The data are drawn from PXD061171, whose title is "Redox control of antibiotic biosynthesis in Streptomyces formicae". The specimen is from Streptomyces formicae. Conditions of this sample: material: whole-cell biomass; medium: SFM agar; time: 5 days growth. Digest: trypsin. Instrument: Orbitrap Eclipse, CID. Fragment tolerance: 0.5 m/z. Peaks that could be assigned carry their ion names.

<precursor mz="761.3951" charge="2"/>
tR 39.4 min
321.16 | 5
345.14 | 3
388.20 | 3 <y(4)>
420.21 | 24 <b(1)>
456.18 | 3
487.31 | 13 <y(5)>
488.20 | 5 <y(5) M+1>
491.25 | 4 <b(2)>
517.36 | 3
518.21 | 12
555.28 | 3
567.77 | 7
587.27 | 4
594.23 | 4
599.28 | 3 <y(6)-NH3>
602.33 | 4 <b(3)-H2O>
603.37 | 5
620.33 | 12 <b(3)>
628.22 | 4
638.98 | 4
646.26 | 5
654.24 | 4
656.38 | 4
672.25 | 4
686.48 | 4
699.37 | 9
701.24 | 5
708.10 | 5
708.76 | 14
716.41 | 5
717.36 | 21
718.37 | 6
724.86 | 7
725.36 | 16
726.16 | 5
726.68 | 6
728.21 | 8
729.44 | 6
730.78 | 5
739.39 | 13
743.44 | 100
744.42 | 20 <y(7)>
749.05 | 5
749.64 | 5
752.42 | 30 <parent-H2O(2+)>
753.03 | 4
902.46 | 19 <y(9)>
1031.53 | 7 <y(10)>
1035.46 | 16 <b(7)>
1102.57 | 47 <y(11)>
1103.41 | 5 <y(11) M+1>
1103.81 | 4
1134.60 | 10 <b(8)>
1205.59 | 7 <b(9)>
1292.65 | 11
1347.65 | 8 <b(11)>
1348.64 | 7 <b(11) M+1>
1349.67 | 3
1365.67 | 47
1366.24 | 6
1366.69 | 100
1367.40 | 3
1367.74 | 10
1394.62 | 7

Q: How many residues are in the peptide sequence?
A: 12 amino acid residues.

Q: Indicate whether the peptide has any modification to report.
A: Yes, the peptide bears a TMTpro tag on the N-terminus.

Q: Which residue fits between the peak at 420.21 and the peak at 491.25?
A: Peak-to-peak difference 71.04; matches alanine (A), residue mass 71.04.

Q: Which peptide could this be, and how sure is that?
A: (tmtpro)-DAEGTQEVAAAR
ID confidence: confident

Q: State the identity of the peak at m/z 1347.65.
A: What appears at m/z 1347.65 is b(11), namely the first 11 residues (DAEGTQEVAAA), charge 1+.